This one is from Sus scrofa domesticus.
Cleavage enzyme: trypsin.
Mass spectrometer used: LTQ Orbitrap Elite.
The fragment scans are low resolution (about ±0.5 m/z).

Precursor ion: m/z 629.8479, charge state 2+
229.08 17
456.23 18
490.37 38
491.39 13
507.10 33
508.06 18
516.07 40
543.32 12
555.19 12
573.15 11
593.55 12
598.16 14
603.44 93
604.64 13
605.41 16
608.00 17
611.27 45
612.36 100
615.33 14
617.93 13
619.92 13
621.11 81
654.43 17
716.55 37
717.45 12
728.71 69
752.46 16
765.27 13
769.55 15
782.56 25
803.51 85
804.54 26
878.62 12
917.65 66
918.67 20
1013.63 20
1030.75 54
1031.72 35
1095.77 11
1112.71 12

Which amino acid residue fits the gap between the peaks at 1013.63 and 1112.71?
Peak-to-peak difference 99.08; matches valine (V), residue mass 99.07.

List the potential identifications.
LDLNSIIDEVK
Confidence in the match: 99%

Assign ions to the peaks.
b2 (229.08), b4 (456.23), y4 (490.37), y4 iso1 (491.39), y9++ (516.07), b5 (543.32), y5 (603.44), y5 iso1 (604.64), precursor-H2O++ (621.11), y6 (716.55), y6 iso1 (717.45), b7-NH3 (752.46), b7 (769.55), y7 (803.51), y7 iso1 (804.54), y8 (917.65), y8 iso1 (918.67), b9 (1013.63), y9 (1030.75), y9 iso1 (1031.72), b10 (1112.71)

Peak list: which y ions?
y4, y5, y6, y7, y8 and y9.

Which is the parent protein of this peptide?
Keratin, type II cytoskeletal 1 (KRT1, A0A8D1UWX1), residues 351 to 361; the same sequence is also encoded elsewhere (other genes: 1).

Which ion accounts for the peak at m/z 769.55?
m/z 769.55 represents b7, namely the first 7 residues (LDLNSII), charge 1+.

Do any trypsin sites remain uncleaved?
No, none.